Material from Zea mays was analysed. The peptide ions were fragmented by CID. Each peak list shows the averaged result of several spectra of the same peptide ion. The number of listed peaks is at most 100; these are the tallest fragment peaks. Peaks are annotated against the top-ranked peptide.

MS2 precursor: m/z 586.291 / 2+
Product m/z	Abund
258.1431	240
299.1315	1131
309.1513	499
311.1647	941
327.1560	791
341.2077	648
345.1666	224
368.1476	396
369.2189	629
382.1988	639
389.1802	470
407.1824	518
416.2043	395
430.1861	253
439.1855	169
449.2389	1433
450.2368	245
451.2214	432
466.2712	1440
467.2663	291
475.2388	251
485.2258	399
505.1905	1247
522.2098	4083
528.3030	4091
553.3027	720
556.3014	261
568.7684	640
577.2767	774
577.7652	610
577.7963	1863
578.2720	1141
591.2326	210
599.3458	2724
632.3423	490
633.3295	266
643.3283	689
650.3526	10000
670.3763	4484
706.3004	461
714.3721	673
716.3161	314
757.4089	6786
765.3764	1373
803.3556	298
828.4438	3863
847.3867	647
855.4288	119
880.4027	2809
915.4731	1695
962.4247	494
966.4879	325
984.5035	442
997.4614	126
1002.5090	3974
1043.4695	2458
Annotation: 369.2189 (y3), 389.1802 (b3-H2O), 407.1824 (b3), 449.2389 (y4-NH3), 450.2368 (y4-NH3+i), 466.2712 (y4), 467.2663 (y4+i), 505.1905 (b4-NH3), 522.2098 (b4), 553.3027 (y5), 577.2767 (precursor-H2O²⁺), 577.7652 (precursor-NH3²⁺), 632.3423 (y6-H2O), 633.3295 (y6-NH3), 650.3526 (y6), 706.3004 (b6), 765.3764 (y7), 803.3556 (b7), 880.4027 (y8), 997.4614 (b9), 1043.4695 (y9)
Top candidate: KYDDPSPPPR, firm
Intensity explained: 42%